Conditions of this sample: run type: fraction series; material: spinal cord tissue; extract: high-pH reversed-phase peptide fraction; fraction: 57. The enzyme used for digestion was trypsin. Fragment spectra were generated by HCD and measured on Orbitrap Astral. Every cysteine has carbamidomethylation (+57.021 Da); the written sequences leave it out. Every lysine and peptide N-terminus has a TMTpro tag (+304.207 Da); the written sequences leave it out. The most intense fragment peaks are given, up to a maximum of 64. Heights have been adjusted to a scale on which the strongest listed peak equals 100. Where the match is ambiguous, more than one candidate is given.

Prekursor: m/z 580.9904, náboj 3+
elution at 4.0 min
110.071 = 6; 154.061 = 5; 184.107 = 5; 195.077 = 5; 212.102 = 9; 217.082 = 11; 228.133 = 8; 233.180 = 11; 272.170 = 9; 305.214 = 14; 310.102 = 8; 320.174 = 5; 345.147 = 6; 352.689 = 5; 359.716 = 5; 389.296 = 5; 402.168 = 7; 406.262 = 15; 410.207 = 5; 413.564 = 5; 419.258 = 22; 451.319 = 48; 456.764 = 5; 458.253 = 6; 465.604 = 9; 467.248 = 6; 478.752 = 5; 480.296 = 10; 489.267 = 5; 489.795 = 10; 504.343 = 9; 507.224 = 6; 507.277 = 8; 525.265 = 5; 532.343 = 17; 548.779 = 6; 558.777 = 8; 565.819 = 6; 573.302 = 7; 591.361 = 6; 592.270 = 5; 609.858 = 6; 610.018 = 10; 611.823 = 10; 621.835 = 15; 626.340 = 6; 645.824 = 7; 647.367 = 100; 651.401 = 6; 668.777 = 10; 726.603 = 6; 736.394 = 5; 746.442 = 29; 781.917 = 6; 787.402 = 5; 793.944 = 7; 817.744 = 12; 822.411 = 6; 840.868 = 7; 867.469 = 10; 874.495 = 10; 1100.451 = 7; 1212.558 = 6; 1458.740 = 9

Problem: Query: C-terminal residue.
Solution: That is lysine (K).

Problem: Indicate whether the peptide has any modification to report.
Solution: No.

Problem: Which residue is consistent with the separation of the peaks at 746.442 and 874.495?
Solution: Gap of 128.053 observed, consistent with residue mass 128.059 for glutamine (Q).

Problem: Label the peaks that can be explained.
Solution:
- 451.319: y1+ +K
- 651.401: y3+ +AE
- 867.469: y5+ +TD
- 419.258: b1+ +N
- 532.343: b2+ +L
- 647.367: b3+ +D
- 746.442: b4+ +V
- 874.495: b5+ +Q
- 489.267: y6-H2O++
- 504.343: a2+
- 305.214: whole tag

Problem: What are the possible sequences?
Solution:
1) NLDVQTDAEK | 0.99

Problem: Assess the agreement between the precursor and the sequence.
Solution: The m/z should be 580.9923 in theory, so the error is -3.3 ppm.

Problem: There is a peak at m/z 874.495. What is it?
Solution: You are looking at b5+ at m/z 874.495, which corresponds to the first 5 residues (NLDVQ), charge 1+.